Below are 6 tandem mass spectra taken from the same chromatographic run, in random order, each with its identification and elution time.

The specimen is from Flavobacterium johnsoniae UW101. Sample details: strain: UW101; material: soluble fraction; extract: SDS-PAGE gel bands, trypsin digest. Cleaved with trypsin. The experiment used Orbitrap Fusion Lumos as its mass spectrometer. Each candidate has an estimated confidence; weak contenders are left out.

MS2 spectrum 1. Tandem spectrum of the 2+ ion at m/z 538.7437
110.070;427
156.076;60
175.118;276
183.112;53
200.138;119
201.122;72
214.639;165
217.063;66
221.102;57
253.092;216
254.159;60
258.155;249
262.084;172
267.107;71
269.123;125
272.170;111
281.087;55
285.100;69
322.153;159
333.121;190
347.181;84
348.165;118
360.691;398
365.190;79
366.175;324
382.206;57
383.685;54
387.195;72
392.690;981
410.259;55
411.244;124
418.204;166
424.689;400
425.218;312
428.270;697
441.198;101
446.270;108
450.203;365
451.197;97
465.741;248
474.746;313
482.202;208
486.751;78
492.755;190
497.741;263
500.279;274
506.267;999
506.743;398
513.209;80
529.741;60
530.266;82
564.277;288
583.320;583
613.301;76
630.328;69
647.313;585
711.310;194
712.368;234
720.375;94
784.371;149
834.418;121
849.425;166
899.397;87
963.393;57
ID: IDHM[+15.9949]LEM[+15.9949]R
Estimated probability: 99%
Peak annotations: 110.070 -> H immonium | 175.118 -> y1 | 201.122 -> a2 | 258.155 -> y2-CH4SO | 322.153 -> y2 | 348.165 -> b3-H2O | 366.175 -> b3 | 387.195 -> y3-CH4SO | 392.690 -> y6-CH4SO++ | 424.689 -> y6++ | 450.203 -> y7-CH4SO++ | 451.197 -> y3 | 482.202 -> y7++ | 500.279 -> y4-CH4SO | 506.743 -> parent-CH4SO++ | 513.209 -> b4 | 529.741 -> parent-H2O++ | 564.277 -> y4 | 647.313 -> y5-CH4SO | 711.310 -> y5 | 784.371 -> y6-CH4SO | 899.397 -> y7-CH4SO | 963.393 -> y7
tR = 18.9 min

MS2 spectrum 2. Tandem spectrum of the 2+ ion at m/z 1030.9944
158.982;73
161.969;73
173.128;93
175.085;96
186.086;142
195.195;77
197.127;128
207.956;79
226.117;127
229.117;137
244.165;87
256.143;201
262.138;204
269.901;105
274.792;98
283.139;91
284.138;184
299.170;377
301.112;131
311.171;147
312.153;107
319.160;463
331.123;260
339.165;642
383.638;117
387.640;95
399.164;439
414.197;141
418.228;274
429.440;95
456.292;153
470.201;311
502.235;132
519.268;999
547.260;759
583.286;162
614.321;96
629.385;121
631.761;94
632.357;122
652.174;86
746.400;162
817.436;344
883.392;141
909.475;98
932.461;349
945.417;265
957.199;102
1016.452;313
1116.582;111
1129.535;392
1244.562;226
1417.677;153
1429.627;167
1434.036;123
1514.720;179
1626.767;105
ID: [-17.0265]-QLNAHPWDALDANLTVGDK
Estimated probability: 99%
Peak annotations: 186.086 -> internal NA | 197.127 -> a2 | 229.117 -> internal LD | 256.143 -> internal PW-CO | 262.138 -> y2 | 284.138 -> internal PW | 299.170 -> internal LNA | 301.112 -> internal DAN | 311.171 -> a3 | 319.160 -> y3 | 339.165 -> b3 | 399.164 -> internal PWD | 414.197 -> internal LDAN | 418.228 -> y4 | 470.201 -> internal PWDA | 519.268 -> a5 | 547.260 -> b5 | 583.286 -> internal PWDAL | 632.357 -> y6 | 746.400 -> y7 | 817.436 -> y8 | 932.461 -> y9 | 945.417 -> b8 | 1016.452 -> b9 | 1116.582 -> y11 | 1129.535 -> b10 | 1244.562 -> b11 | 1417.677 -> y13
tR = 41.8 min

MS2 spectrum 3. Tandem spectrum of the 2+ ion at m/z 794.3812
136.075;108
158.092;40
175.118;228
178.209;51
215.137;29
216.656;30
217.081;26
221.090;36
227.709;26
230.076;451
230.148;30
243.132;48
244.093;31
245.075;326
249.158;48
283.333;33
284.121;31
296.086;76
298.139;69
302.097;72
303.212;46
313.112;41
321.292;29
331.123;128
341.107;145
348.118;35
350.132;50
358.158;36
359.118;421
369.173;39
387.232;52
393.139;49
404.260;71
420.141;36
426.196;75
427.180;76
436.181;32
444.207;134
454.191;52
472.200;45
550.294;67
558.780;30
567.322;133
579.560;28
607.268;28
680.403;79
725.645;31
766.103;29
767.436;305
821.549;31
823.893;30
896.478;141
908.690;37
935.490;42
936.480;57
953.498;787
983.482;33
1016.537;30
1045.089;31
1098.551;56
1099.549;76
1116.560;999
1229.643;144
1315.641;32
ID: GGDEIYGESIYTKR
Estimated probability: 99%
Peak annotations: 136.075 -> Y immonium | 158.092 -> y1-NH3 | 175.118 -> y1 | 215.137 -> internal EI-CO | 217.081 -> internal ES | 221.090 -> internal YG | 230.076 -> b3 | 230.148 -> internal TK | 243.132 -> internal EI | 245.075 -> internal DE | 302.097 -> internal GDE | 303.212 -> y2 | 331.123 -> a4 | 341.107 -> b4-H2O | 350.132 -> internal YGE | 358.158 -> internal DEI | 359.118 -> b4 | 387.232 -> y3-NH3 | 404.260 -> y3 | 444.207 -> a5 | 454.191 -> b5-H2O | 472.200 -> b5 | 550.294 -> y4-NH3 | 558.780 -> y9++ | 567.322 -> y4 | 680.403 -> y5 | 767.436 -> y6 | 896.478 -> y7 | 935.490 -> y8-H2O | 936.480 -> y8-NH3 | 953.498 -> y8 | 1098.551 -> y9-H2O | 1099.549 -> y9-H2O isotope | 1116.560 -> y9 | 1229.643 -> y10
tR = 26.8 min

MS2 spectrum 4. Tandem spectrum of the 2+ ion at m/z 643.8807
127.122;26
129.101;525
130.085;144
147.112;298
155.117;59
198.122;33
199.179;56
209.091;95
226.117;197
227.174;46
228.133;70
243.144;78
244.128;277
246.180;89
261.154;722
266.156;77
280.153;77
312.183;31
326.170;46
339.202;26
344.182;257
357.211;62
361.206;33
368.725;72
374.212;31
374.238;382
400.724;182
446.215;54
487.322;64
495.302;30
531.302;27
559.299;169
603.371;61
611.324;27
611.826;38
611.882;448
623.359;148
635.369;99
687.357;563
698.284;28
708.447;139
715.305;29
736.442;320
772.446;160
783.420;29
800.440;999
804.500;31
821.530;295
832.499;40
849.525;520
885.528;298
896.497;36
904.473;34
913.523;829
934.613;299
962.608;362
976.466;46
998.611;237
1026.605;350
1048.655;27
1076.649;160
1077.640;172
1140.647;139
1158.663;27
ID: RAM[+15.9949]AIQLIINK
Estimated probability: 99%
Peak annotations: 129.101 -> y1-H2O | 130.085 -> y1-NH3 | 147.112 -> y1 | 199.179 -> internal LI-CO | 227.174 -> internal LI | 228.133 -> internal IN | 243.144 -> y2-H2O | 244.128 -> y2-NH3 | 261.154 -> y2 | 280.153 -> b5++ | 344.182 -> b6++ | 357.211 -> y3-NH3 | 374.238 -> y3 | 400.724 -> b7++ | 446.215 -> b4 | 487.322 -> y4 | 495.302 -> b5-CH4SO | 531.302 -> a5 | 559.299 -> b5 | 611.882 -> parent-CH4SO++ | 623.359 -> b6-CH4SO | 635.369 -> parent-NH3++ | 687.357 -> b6 | 736.442 -> b7-CH4SO | 772.446 -> a7 | 783.420 -> b7-NH3 | 800.440 -> b7 | 849.525 -> b8-CH4SO | 885.528 -> a8 | 896.497 -> b8-NH3 | 913.523 -> b8 | 962.608 -> b9-CH4SO | 998.611 -> a9 | 1026.605 -> b9 | 1076.649 -> b10-CH4SO | 1140.647 -> b10
tR = 27.9 min

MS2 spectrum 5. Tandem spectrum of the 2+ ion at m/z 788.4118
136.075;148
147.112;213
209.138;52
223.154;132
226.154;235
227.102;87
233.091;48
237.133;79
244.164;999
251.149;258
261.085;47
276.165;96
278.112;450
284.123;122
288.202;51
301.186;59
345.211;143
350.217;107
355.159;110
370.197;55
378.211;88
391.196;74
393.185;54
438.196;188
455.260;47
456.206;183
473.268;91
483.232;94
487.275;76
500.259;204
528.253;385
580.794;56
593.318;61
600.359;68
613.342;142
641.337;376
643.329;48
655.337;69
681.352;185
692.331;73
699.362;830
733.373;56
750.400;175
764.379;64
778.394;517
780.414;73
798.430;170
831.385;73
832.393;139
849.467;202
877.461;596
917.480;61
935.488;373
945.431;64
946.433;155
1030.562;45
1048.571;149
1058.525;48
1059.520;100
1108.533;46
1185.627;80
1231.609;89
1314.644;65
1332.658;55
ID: YNIHLHVPEGATPK
Estimated probability: 99%
Peak annotations: 136.075 -> Y immonium | 147.112 -> y1 | 209.138 -> internal HV-CO | 223.154 -> internal IH-CO | 226.154 -> y2-H2O | 227.102 -> internal PE | 237.133 -> internal HV | 244.164 -> y2 | 251.149 -> internal IH | 261.085 -> b2-NH3 | 278.112 -> b2 | 284.123 -> internal PEG | 345.211 -> y3 | 350.217 -> internal LHV | 355.159 -> internal PEGA | 391.196 -> b3 | 455.260 -> y5-H2O | 456.206 -> internal PEGAT | 473.268 -> y5 | 487.275 -> internal HLHV | 500.259 -> a4 | 528.253 -> b4 | 580.794 -> b10++ | 593.318 -> y11++ | 613.342 -> a5 | 641.337 -> b5 | 681.352 -> y7-H2O | 699.362 -> y7 | 750.400 -> a6 | 778.394 -> b6 | 780.414 -> y8-H2O | 798.430 -> y8 | 849.467 -> a7 | 877.461 -> b7 | 917.480 -> y9-H2O | 935.488 -> y9 | 1030.562 -> y10-H2O | 1048.571 -> y10 | 1185.627 -> y11 | 1231.609 -> b11 | 1314.644 -> b12-H2O | 1332.658 -> b12
tR = 26.3 min

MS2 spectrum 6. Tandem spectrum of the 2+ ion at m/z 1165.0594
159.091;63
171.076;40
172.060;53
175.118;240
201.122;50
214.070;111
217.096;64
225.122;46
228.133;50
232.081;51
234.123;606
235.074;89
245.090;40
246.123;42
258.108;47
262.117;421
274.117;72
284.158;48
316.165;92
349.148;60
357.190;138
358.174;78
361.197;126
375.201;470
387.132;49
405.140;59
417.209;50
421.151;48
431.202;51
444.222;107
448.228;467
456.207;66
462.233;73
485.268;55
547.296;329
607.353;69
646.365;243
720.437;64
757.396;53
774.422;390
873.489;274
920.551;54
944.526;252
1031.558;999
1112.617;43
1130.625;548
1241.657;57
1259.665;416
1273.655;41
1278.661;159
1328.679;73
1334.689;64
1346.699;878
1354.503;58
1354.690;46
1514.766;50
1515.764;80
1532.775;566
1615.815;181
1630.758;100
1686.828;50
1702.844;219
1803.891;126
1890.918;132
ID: NFLSTSM[+15.9949]WSEVSAVQVVSWR
Estimated probability: 99%
Peak annotations: 159.091 -> W immonium | 175.118 -> y1 | 201.122 -> internal LS | 228.133 -> internal VQ | 234.123 -> a2 | 235.074 -> internal SM[+15.9949] | 245.090 -> b2-NH3 | 246.123 -> internal WS-CO | 262.117 -> b2 | 274.117 -> internal WS | 357.190 -> b3-H2O | 358.174 -> b3-NH3 | 361.197 -> y2 | 375.201 -> b3 | 421.151 -> internal SM[+15.9949]W | 431.202 -> y3-NH3 | 444.222 -> b4-H2O | 448.228 -> y3 | 462.233 -> b4 | 547.296 -> y4 | 646.365 -> y5 | 757.396 -> y6-NH3 | 774.422 -> y6 | 873.489 -> y7 | 944.526 -> y8 | 1031.558 -> y9 | 1112.617 -> y10-H2O | 1130.625 -> y10 | 1241.657 -> y11-H2O | 1259.665 -> y11 | 1328.679 -> y12-H2O | 1346.699 -> y12 | 1514.766 -> y13-H2O | 1515.764 -> y13-NH3 | 1532.775 -> y13 | 1615.815 -> y14-CH4SO | 1702.844 -> y15-CH4SO | 1803.891 -> y16-CH4SO | 1890.918 -> y17-CH4SO
tR = 43.8 min